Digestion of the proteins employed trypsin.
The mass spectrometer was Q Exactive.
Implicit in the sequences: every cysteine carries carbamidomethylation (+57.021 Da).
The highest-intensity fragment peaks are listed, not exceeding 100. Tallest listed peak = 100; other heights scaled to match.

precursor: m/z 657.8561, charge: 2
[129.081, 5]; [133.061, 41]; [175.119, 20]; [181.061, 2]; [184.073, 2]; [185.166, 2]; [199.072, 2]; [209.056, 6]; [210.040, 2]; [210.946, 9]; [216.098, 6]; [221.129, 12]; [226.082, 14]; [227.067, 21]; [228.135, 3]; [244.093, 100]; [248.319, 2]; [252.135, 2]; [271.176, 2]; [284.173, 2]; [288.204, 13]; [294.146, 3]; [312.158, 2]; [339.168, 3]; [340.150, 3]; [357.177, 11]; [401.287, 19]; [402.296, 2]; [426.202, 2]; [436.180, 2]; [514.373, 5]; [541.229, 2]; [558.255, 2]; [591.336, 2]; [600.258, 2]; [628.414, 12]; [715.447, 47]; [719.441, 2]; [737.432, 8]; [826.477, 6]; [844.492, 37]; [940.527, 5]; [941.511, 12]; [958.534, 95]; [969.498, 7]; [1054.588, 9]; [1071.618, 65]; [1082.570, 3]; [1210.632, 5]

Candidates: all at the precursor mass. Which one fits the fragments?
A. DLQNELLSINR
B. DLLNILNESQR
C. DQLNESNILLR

Result: C, DQLNESNILLR. Match counts for b and y ions: 6 for A, 1 for B and 12 for C.

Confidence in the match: 0.99
Labelled peaks: 175.119 y1, 288.204 y2, 401.287 y3, 514.373 y4, 628.414 y5, 715.447 y6, 844.492 y7, 958.534 y8, 1071.618 y9, 244.093 b2, 357.177 b3, 600.258 b5, 271.176 y2-NH3, 826.477 y7-H2O, 940.527 y8-H2O, 941.511 y8-NH3, 1054.588 y9-NH3, 591.336 y10-H2O++, 226.082 b2-H2O, 227.067 b2-NH3, 339.168 b3-H2O, 340.150 b3-NH3, 216.098 a2, 228.135 int. LN